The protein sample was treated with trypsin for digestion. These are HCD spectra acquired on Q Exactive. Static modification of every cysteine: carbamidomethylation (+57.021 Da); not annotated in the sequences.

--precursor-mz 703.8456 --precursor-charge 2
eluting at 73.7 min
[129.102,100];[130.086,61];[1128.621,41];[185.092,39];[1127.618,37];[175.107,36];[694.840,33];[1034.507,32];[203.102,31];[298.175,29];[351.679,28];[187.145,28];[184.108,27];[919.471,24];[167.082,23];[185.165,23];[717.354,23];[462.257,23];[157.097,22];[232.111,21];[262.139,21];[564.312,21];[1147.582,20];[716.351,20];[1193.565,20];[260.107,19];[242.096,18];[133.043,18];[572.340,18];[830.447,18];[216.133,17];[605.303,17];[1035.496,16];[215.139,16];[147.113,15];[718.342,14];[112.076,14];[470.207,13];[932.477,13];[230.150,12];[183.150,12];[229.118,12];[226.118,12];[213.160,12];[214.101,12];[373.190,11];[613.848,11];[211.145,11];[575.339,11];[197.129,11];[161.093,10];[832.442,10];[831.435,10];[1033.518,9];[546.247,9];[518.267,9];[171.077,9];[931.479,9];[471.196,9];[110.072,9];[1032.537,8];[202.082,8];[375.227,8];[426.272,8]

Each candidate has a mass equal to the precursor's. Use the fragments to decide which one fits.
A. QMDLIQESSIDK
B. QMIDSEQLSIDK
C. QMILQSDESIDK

It is B, QMIDSEQLSIDK.

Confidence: very high
Identified fragments:
y1-H2O: 129.102
y1-NH3: 130.086
prec-H2O++: 694.840
y9: 1034.507
y8: 919.471
y4: 462.257
a2: 232.111
y2: 262.139
y10: 1147.582
b2: 260.107
b2-H2O: 242.096
y1: 147.113
b4-H2O: 470.207
b3: 373.190
y5: 575.339
y7: 832.442
b4-NH3: 471.196
y3: 375.227